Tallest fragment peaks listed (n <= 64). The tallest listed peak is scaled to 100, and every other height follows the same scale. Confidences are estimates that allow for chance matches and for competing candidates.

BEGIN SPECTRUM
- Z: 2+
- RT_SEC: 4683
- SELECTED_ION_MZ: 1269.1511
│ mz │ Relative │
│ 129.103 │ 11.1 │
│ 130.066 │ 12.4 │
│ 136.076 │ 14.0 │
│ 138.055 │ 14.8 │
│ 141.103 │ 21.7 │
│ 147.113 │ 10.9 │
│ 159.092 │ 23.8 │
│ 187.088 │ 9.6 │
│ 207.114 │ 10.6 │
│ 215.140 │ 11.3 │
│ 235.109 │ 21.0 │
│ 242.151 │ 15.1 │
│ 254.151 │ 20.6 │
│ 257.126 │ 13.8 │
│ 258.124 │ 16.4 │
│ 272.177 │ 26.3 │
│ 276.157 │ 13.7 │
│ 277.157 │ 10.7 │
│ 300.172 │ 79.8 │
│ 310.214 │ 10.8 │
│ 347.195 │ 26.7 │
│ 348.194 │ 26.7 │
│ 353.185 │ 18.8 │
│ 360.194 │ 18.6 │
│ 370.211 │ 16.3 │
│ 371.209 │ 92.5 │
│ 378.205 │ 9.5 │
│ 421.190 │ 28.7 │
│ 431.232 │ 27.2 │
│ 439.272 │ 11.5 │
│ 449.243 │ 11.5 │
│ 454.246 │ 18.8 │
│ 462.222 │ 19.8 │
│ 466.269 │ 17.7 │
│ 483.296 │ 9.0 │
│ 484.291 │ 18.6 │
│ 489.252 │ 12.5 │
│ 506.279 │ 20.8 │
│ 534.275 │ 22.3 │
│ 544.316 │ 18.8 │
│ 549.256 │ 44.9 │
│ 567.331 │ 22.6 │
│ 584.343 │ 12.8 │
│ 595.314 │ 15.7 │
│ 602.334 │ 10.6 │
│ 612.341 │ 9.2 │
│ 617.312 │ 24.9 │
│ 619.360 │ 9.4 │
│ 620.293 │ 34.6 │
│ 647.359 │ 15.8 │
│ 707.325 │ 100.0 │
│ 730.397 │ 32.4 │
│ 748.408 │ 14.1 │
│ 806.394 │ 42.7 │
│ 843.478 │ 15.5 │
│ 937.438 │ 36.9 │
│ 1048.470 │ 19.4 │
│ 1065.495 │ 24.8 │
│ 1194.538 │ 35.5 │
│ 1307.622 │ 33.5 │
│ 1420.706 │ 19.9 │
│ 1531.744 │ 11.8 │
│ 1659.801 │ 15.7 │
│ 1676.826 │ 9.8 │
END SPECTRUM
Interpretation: LWAYLTIQQLLEQMVSASDAEK, very strong, 99%
Modified residues: none | Matched intensity: 77% | Cleavages seen: 19 of 21 | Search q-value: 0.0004 | Protein's organism: Zalophus californianus | Measured neutral mass: 2536.288 Da
Interpreted peaks:
y1-H2O: 129.103
imm Y: 136.076
y1: 147.113
imm W: 159.092
int. AY-CO: 207.114
int. LT: 215.140
int. AY: 235.109
int. IQ: 242.151
int. QQ: 257.126
int. WA: 258.124
a2: 272.177
y2: 276.157
int. YL: 277.157
b2: 300.172
y3: 347.195
int. AYL: 348.194
int. YLT-H2O: 360.194
int. IQQ: 370.211
b3: 371.209
int. YLT: 378.205
int. WAY: 421.190
int. AYLT: 449.243
y4: 462.222
int. IQQL: 483.296
a4: 506.279
b4: 534.275
y5: 549.256
a5: 619.360
y6: 620.293
b5: 647.359
y7: 707.325
b6-H2O: 730.397
b6: 748.408
y8: 806.394
b7-H2O: 843.478
y9: 937.438
y10-NH3: 1048.470
y10: 1065.495
y11: 1194.538
y12: 1307.622
y13: 1420.706
y14-NH3: 1531.744
y15-NH3: 1659.801
y15: 1676.826

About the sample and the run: Sample: Zalophus californianus. The sample: material: plasma, undepleted. The peptides result from digestion with trypsin. Run on Orbitrap Fusion Lumos.